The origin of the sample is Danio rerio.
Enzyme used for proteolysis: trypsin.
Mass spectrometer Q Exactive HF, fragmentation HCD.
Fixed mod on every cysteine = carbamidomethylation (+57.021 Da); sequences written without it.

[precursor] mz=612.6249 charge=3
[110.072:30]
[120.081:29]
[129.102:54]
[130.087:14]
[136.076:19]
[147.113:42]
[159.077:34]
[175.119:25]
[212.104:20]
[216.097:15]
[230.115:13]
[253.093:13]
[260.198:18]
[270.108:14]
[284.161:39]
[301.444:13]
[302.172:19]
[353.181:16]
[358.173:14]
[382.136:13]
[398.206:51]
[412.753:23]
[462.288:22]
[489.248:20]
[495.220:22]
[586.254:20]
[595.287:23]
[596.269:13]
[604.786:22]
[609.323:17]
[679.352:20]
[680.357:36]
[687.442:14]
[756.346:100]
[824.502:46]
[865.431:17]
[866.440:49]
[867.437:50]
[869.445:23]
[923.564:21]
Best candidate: HDEIFNPNIGICNHR (0.99)
Precursor neutral mass: 1834.853 Da
Marked peaks:
[110.072:30] (imm(H))
[120.081:29] (imm(F))
[129.102:54] (?)
[130.087:14] (?)
[136.076:19] (?)
[147.113:42] (?)
[159.077:34] (?)
[175.119:25] (y1)
[212.104:20] (?)
[216.097:15] (?)
[230.115:13] (?)
[253.093:13] (b2)
[260.198:18] (?)
[270.108:14] (?)
[284.161:39] (?)
[301.444:13] (?)
[302.172:19] (?)
[353.181:16] (?)
[358.173:14] (?)
[382.136:13] (b3)
[398.206:51] (?)
[412.753:23] (?)
[462.288:22] (?)
[489.248:20] (?)
[495.220:22] (b4)
[586.254:20] (y4)
[595.287:23] (?)
[596.269:13] (?)
[604.786:22] (?)
[609.323:17] (?)
[679.352:20] (?)
[680.357:36] (?)
[687.442:14] (?)
[756.346:100] (?)
[824.502:46] (?)
[865.431:17] (?)
[866.440:49] (?)
[867.437:50] (?)
[869.445:23] (y7)
[923.564:21] (?)